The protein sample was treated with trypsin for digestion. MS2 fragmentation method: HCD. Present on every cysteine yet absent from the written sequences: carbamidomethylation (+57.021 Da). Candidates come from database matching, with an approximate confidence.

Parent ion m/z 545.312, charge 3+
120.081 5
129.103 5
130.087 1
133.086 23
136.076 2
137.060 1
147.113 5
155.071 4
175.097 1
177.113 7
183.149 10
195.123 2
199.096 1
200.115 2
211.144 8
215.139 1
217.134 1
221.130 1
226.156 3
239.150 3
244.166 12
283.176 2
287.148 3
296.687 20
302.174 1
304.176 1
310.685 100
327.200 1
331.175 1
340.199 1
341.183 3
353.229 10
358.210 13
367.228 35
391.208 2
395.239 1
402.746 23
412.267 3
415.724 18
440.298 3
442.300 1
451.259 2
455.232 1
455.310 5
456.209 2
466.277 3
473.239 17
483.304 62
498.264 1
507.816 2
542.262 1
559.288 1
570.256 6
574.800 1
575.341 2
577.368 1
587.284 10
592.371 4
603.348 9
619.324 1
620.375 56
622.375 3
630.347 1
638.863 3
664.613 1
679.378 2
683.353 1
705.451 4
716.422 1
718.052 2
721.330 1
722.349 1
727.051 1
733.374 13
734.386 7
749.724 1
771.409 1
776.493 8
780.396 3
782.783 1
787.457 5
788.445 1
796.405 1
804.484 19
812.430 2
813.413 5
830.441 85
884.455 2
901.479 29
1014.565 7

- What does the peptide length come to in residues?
  14 residues long.

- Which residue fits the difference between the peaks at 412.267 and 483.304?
  The separation is 71.037, consistent with alanine (A) at residue mass 71.037.

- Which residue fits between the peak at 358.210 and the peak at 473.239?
  The gap is 115.029, which matches aspartate (D), residue mass 115.027.

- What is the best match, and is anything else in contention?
  [Carbamyl]-RVLAHLAPLFDNPK (0.99)

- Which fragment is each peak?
  - immonium F, 120.081
- y1-H2O, 129.103
- y1-NH3, 130.087
- y1, 147.113
- internal PL-CO, 183.149
- b1, 200.115
- internal PL, 211.144
- y2-H2O, 226.156
- y2, 244.166
- b5-NH3++, 302.174
- b5++, 310.685
- y3-H2O, 340.199
- y3-NH3, 341.183
- y3, 358.210
- b6++, 367.228
- b3-NH3, 395.239
- b7++, 402.746
- b3, 412.267
- y7++, 415.724
- a4, 455.310
- y4-NH3, 456.209
- b4-NH3, 466.277
- y4, 473.239
- b4, 483.304
- b9++, 507.816
- internal PLFDN, 587.284
- b11-NH3++, 630.347
- b11++, 638.863
- b6-NH3, 716.422
- a7, 776.493
- b7-NH3, 787.457
- b7, 804.484
- y7-H2O, 812.430
- y7-NH3, 813.413
- y7, 830.441
- y8-NH3, 884.455
- y8, 901.479
- y9, 1014.565

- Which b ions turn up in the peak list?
  b1, b3, b4, b5, b6, b7, b9 and b11.

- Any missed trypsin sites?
  Yes; the enzyme missed 1, after R1.

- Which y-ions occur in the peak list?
  y1, y2, y3, y4, y7, y8 and y9.

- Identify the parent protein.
  Integrator complex subunit 3 (INTS3, Q68E01), residues 468 to 481.